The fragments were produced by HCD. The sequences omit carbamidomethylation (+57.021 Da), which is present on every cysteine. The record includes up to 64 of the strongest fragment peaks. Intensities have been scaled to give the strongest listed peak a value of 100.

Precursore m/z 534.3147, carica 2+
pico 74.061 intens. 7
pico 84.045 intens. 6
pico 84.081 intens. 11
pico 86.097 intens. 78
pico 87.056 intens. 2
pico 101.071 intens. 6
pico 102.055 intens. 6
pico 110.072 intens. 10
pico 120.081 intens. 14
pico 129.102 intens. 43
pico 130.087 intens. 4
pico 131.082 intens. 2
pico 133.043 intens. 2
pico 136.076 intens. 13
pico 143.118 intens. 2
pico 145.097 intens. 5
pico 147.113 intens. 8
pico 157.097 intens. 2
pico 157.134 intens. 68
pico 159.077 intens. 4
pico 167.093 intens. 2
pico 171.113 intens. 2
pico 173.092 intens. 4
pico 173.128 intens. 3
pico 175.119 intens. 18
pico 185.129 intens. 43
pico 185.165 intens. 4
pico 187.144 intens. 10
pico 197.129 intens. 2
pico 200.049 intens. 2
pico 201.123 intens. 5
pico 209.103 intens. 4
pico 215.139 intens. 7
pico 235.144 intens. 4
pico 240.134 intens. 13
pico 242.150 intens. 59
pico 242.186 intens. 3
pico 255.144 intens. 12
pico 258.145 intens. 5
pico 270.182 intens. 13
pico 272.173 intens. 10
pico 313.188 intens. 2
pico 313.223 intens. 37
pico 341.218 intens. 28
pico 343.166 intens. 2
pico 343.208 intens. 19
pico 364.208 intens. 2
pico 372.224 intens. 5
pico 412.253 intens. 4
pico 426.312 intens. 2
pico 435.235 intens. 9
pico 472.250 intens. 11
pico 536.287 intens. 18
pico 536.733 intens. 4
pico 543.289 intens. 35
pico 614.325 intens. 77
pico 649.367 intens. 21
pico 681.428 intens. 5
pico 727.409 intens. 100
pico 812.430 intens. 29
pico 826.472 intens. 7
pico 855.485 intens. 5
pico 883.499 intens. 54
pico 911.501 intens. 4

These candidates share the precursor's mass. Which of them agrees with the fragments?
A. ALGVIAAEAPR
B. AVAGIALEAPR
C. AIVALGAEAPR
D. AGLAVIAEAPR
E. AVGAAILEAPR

Choice A (ALGVIAAEAPR).

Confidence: secure
Matched peaks:
- y1, 175.12
- y2, 272.17
- y3, 343.21
- y4, 472.25
- y5, 543.29
- y6, 614.33
- y7, 727.41
- y7^2+, 364.21
- y8, 826.47
- y9, 883.50
- b2, 185.13
- b3, 242.15
- b4, 341.22
- y2-NH3, 255.14
- a2, 157.13
- a4, 313.22
- int(GV-CO), 129.10
- int(LG-CO), 143.12
- int(GV), 157.10
- int(LG), 171.11
- int(LGV), 270.18
- E-H2O immonium, 84.05
- L/I immonium, 86.10
- E immonium, 102.06
Apparently also in the isolation window: GTVYLTPYR [z=2] - b2 159.08, b3 258.15, y3 435.24, y5 649.37, y6 812.43, y7 911.50